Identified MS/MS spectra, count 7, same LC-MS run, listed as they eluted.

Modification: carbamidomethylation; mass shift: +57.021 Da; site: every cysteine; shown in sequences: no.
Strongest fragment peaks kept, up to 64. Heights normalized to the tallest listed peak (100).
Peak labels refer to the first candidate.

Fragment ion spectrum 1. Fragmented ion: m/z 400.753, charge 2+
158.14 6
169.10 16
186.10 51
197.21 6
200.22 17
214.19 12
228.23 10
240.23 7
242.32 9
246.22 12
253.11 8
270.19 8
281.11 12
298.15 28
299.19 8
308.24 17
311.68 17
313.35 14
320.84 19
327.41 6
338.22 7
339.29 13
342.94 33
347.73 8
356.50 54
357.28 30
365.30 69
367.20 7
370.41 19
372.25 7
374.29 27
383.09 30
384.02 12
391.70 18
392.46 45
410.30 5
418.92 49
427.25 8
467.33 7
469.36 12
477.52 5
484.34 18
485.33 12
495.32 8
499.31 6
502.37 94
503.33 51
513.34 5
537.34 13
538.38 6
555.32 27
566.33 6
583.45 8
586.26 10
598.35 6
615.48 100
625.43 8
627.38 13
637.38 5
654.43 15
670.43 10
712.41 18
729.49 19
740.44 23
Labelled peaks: 158.14 -> a2, 169.10 -> b2-NH3, 186.10 -> b2, 228.23 -> y2-H2O, 246.22 -> y2, 281.11 -> b3-H2O, 299.19 -> b3, 308.24 -> y5²⁺, 365.30 -> y6²⁺, 374.29 -> y3, 391.70 -> parent-H2O²⁺, 410.30 -> b4-NH3, 427.25 -> b4, 502.37 -> y4, 537.34 -> b5-H2O, 555.32 -> b5, 598.35 -> y5-NH3, 615.48 -> y5, 637.38 -> b6-NH3, 654.43 -> b6, 712.41 -> y6-NH3, 729.49 -> y6
Top candidate: ANLKQVK (very high)

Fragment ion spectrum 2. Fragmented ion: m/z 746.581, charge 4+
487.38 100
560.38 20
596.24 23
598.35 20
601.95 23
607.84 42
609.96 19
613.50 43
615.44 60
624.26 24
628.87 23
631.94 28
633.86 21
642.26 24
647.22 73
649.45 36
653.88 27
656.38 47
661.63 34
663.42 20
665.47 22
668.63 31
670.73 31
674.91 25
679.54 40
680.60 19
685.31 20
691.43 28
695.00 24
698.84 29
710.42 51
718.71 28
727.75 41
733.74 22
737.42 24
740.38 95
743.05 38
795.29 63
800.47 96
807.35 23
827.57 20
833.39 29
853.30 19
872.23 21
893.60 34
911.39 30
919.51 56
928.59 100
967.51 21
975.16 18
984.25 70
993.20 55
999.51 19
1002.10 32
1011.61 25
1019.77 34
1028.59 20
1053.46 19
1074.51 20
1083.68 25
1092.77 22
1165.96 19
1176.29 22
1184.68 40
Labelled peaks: 487.38 -> y4, 598.35 -> y5-NH3, 615.44 -> y5, 800.47 -> y7, 833.39 -> b22³⁺ or b14-H2O²⁺, 928.59 -> y8, 993.20 -> b17²⁺, 999.51 -> y9, 1028.59 -> b18²⁺, 1083.68 -> b19-H2O²⁺, 1092.77 -> b19²⁺, 1176.29 -> b21-H2O²⁺, 1184.68 -> b10
Top candidate: QPREEGNEEDKENQGDEAQGQQPSQR (high)

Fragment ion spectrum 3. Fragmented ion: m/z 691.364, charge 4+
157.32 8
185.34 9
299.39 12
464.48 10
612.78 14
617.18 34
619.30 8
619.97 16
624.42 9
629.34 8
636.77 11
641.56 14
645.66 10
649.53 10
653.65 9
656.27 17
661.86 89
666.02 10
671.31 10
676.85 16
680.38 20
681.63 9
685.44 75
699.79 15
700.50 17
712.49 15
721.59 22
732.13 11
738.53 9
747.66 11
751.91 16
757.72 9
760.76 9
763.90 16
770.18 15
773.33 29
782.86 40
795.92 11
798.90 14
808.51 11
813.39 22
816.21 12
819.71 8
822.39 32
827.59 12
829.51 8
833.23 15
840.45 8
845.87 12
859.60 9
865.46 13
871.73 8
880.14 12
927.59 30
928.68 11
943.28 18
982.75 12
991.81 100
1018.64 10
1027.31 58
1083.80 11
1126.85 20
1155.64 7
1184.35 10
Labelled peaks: 464.48 -> y7²⁺, 629.34 -> y16³⁺, 685.44 -> y18³⁺, 747.66 -> y12²⁺, 751.91 -> y20³⁺, 813.39 -> y6-NH3, 822.39 -> y22³⁺, 833.23 -> y14²⁺, 927.59 -> y7, 928.68 -> y7 13C, 943.28 -> y16²⁺, 991.81 -> y17²⁺, 1027.31 -> y18²⁺, 1083.80 -> y19²⁺, 1155.64 -> y9, 1184.35 -> y21²⁺
Top candidate: ALNPNSIAPGYNGPLKEVPHEKFNR (very high)

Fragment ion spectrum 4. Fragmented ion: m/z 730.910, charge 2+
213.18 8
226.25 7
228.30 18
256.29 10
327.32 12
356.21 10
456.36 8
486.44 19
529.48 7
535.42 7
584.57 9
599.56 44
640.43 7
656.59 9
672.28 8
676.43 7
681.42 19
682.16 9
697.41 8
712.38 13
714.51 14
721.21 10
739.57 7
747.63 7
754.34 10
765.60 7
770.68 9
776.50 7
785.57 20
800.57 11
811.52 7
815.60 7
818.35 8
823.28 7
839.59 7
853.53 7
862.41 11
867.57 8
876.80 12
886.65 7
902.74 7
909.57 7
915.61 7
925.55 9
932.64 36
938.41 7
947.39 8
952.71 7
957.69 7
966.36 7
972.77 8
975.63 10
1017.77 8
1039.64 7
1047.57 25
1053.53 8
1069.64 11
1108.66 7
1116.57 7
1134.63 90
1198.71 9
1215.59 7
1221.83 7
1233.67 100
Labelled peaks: 228.30 -> b2, 327.32 -> b3, 486.44 -> y4, 529.48 -> b5, 599.56 -> y5, 676.43 -> b6, 681.42 -> y12²⁺, 697.41 -> y6-NH3, 714.51 -> y6, 747.63 -> b7, 785.57 -> y7, 862.41 -> b8, 915.61 -> y8-NH3, 932.64 -> y8, 957.69 -> b9-H2O, 975.63 -> b9, 1047.57 -> y9, 1116.57 -> y10-H2O, 1134.63 -> y10, 1233.67 -> y11
Top candidate: VKVSDFADIPTLR (very high)

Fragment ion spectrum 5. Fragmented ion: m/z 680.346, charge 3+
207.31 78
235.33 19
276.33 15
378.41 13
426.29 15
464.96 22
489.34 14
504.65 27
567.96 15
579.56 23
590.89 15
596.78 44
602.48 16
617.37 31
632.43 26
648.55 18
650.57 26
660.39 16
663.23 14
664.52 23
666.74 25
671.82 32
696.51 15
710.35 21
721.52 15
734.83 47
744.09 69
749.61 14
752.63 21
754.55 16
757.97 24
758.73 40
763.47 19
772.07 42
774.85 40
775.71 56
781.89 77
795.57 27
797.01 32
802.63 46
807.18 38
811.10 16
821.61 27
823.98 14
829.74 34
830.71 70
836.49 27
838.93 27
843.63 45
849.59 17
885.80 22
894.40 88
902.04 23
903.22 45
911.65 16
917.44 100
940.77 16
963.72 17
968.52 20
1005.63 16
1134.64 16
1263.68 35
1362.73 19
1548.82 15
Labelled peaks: 207.31 -> a2, 235.33 -> b2, 567.96 -> y9²⁺, 602.48 -> y14³⁺, 632.43 -> y10²⁺ or y5-H2O, 650.57 -> y5, 660.39 -> b5-NH3, 763.47 -> y6, 774.85 -> y12²⁺, 823.98 -> b13-H2O²⁺, 838.93 -> y13²⁺, 903.22 -> y14²⁺, 1005.63 -> y8, 1134.64 -> y9, 1263.68 -> y10, 1362.73 -> y11, 1548.82 -> y12
Top candidate: SFQQWVEENKLKFQDL (very high)

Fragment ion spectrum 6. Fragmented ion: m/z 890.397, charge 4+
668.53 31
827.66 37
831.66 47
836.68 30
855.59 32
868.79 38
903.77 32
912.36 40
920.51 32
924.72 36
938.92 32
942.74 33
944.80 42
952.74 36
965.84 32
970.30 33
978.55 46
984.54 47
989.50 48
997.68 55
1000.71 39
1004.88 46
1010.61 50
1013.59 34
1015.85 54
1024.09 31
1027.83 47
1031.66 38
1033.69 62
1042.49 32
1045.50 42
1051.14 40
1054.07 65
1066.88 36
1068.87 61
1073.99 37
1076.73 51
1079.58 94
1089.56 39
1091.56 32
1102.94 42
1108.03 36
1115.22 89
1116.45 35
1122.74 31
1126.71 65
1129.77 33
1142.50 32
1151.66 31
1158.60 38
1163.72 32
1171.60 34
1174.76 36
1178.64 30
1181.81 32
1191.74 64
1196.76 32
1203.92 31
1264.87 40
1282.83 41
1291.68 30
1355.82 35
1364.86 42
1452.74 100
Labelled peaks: 668.53 -> y6, 978.55 -> y8, 1031.66 -> b9, 1033.69 -> y17²⁺, 1054.07 -> b18²⁺, 1079.58 -> y9, 1126.71 -> y19²⁺, 1178.64 -> b10, 1264.87 -> y21²⁺, 1355.82 -> y11, 1452.74 -> y12
Top candidate: SEDSEHFKAFEDAAEEFHPYITFYATFDSK (very high)

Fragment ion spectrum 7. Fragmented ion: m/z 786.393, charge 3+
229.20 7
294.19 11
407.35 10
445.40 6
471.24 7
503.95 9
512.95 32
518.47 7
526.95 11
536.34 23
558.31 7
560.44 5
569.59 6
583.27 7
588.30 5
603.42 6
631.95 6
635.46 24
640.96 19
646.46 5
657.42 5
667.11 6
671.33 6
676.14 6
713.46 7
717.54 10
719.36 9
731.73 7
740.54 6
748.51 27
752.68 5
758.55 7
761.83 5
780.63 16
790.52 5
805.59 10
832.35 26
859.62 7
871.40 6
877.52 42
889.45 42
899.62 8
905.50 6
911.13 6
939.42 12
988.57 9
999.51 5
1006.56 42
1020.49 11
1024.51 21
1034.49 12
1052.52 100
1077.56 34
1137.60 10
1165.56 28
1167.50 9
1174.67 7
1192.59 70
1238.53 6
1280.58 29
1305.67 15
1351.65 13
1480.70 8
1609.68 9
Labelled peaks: 294.19 -> y2, 407.35 -> y3, 445.40 -> b8²⁺, 503.95 -> y8²⁺, 526.95 -> b9²⁺, 536.34 -> y4, 583.27 -> b10²⁺, 631.95 -> b11-H2O²⁺, 635.46 -> y5, 640.96 -> b11²⁺, 646.46 -> b5, 748.51 -> y6, 780.63 -> parent-H2O³⁺, 805.59 -> b14²⁺, 832.35 -> b7, 859.62 -> y7-H2O, 871.40 -> b8-H2O, 877.52 -> y7, 889.45 -> b8, 988.57 -> y8-H2O, 1006.56 -> y8, 1024.51 -> a9, 1034.49 -> b9-H2O, 1052.52 -> b9, 1077.56 -> y9, 1137.60 -> a10, 1165.56 -> b10, 1174.67 -> y10-H2O, 1192.59 -> y10, 1280.58 -> b11, 1305.67 -> y11, 1351.65 -> b12, 1480.70 -> b13, 1609.68 -> b14
Top candidate: IFDRNADGYLDAEELVEIFK (very high)

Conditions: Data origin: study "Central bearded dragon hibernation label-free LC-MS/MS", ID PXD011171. Sample source (organism): Pogona vitticeps. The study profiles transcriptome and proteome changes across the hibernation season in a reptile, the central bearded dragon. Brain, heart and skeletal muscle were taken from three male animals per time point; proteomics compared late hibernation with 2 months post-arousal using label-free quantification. Tissue homogenized in RIPA buffer with protease inhibitors, trypsin digestion, nanoLC C18 60 min gradient, Orbitrap Fusion Lumos positive DDA, HCD with ion-trap MS2, label-free quantification, Mascot search. The proteins had been digested by trypsin. These spectra were measured on Orbitrap Fusion Lumos. Fragment tolerance: 0.5 m/z.